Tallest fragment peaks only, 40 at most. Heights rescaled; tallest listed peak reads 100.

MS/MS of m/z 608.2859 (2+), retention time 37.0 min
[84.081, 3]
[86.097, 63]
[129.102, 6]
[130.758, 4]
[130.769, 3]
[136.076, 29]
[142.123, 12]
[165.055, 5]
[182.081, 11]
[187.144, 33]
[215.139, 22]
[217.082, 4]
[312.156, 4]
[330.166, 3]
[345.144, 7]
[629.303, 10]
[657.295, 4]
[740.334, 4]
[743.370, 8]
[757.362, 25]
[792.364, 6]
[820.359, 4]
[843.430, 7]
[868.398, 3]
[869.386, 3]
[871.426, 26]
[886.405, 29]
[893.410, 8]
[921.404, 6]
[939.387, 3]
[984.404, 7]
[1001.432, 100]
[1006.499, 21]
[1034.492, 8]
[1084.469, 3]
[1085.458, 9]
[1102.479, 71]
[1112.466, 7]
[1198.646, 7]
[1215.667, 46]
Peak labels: 182.081 -> y1, 345.144 -> y2, 629.303 -> y4, 757.362 -> y5, 886.405 -> y6, 1001.432 -> y7, 1102.479 -> y8, 215.139 -> b2, 330.166 -> b3, 743.370 -> b6, 871.426 -> b7, 1034.492 -> b8, 740.334 -> y5-NH3, 868.398 -> y6-H2O, 869.386 -> y6-NH3, 984.404 -> y7-NH3, 1084.469 -> y8-H2O, 1085.458 -> y8-NH3, 312.156 -> b3-H2O, 187.144 -> a2, 843.430 -> a7, 1006.499 -> a8, 217.082 -> internal-TD, 86.097 -> Imm-L/I, 136.076 -> Imm-Y
Call: ITDEQRQYY (high, 99%)
PTMs: none
Formula: C53H78N14O19
Matched intensity: 80%
Backbone bonds with an ion: 8 of 8
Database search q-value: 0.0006
Protein's organism: Homo sapiens
Order taken from the database: none

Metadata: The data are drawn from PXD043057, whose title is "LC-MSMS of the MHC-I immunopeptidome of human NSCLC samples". This one is from Homo sapiens. The sample: material: lung tumor tissue; clinical group: non-small cell lung carcinoma; extract: MHC class I immunoprecipitation (W6/32), eluted peptides. The peptides under study were measured in the absence of a protease digestion step. Spectra from orbitrap.